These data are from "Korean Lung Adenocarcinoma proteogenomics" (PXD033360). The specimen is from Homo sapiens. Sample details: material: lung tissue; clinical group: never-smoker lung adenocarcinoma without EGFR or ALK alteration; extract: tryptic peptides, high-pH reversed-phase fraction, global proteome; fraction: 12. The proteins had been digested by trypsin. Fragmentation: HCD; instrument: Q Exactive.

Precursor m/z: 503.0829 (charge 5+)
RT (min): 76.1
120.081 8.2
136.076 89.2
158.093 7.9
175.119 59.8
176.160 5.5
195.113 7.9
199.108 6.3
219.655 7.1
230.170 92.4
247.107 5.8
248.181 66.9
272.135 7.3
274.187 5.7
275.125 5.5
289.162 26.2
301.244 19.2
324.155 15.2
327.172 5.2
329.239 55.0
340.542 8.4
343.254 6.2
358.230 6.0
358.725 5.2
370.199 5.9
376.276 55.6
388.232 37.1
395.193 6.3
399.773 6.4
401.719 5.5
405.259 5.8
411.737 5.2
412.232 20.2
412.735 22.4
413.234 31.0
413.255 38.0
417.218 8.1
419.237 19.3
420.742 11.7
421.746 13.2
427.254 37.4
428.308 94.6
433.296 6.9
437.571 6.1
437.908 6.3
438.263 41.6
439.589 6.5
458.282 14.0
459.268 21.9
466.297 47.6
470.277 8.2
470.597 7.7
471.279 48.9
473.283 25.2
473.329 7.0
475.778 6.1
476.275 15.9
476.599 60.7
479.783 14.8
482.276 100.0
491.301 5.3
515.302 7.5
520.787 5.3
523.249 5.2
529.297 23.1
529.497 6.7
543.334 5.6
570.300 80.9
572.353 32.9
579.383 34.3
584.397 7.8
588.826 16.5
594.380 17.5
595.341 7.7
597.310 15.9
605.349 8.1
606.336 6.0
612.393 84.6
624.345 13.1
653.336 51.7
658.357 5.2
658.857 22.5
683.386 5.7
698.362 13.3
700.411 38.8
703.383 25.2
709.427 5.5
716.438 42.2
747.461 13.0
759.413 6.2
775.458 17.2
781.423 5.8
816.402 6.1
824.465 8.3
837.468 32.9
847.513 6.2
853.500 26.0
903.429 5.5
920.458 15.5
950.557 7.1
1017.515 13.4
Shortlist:
1) [TMT6plex]-VHIHHPPEASVQIHQVAQVR: firm, 99%
Mods: a TMT 6/10/11-plex tag on the N-terminus; Molecular formula: C109[13C]4H180N35[15N]O29; Calculated monoisotopic mass: 2510.3821 Da; Mass error: -1.6 ppm; Matched intensity: 32%; Cleavages seen: 15 of 19; Protein: Latent-transforming growth factor beta-binding protein 2 (LTBP2, Q14767); Residues: 476-495
Fragment matches:
y1-NH3 158.093
y1 175.119
whole tag 230.170
y2 274.187
a1 301.244
internal-PPE 324.155
b1 329.239
b4²⁺ 358.725
internal-PPEA 395.193
y7²⁺ 419.237
b5²⁺ 427.254
b2 466.297
y4 473.283
b6²⁺ 475.778
b7-H2O²⁺ 515.302
y5 572.353
b3 579.383
b8²⁺ 588.826
b9²⁺ 624.345
b10-H2O²⁺ 658.857
y6-NH3 683.386
y6 700.411
b4 716.438
b12²⁺ 781.423
y7 837.468
b5 853.500
b6 950.557